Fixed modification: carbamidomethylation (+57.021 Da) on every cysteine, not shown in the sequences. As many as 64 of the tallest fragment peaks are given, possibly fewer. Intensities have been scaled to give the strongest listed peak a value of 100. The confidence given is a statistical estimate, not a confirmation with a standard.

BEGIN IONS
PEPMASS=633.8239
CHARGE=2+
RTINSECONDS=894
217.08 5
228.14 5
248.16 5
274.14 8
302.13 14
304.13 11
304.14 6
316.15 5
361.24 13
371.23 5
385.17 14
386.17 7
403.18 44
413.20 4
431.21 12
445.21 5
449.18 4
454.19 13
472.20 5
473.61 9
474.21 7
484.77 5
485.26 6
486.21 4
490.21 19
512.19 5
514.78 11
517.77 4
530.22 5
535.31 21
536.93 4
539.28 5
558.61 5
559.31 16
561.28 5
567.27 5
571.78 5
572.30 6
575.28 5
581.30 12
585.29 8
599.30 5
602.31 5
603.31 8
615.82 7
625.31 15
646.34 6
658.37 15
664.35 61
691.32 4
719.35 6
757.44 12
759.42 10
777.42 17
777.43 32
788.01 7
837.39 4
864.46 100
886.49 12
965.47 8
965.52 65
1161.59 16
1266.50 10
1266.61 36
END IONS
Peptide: SDVTSIESSLTK (very high)
PTMs: none; Chemical formula: C52H91N13O23; Calculated mass: 1265.6351 Da; Intensity explained: 60%; Backbone bonds with an ion: 7 of 11; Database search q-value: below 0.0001; From protein: Protein MON2 (MON2, P48563); Taxon: Saccharomyces cerevisiae; Observed mass: 1265.633 Da; Order taken from the database: S1-V3, T11-K12
Marked peaks: 217.08 ES internal, 248.16 y2, 274.14 a3, 302.13 b3, 316.15 DVT internal, 361.24 y3, 385.17 b4-H2O, 403.18 b4, 431.21 TSIE internal, 472.20 b5-H2O, 490.21 b5, 535.31 y5, 581.30 y11-H2O^2+, 585.29 b6-H2O, 625.31 parent-NH3^2+, 646.34 y6-H2O, 664.35 y6, 759.42 y7-H2O, 777.43 y7, 864.46 y8, 965.52 y9, 1161.59 y11-H2O

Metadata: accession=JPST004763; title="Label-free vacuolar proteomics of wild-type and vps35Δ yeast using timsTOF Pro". Organism(s): Saccharomyces cerevisiae. Experimental condition: strain: BY4741; material: isolated vacuoles; genotype: wild type; time: stationary phase. Cleavage enzyme: trypsin. Run on timsTOF Pro.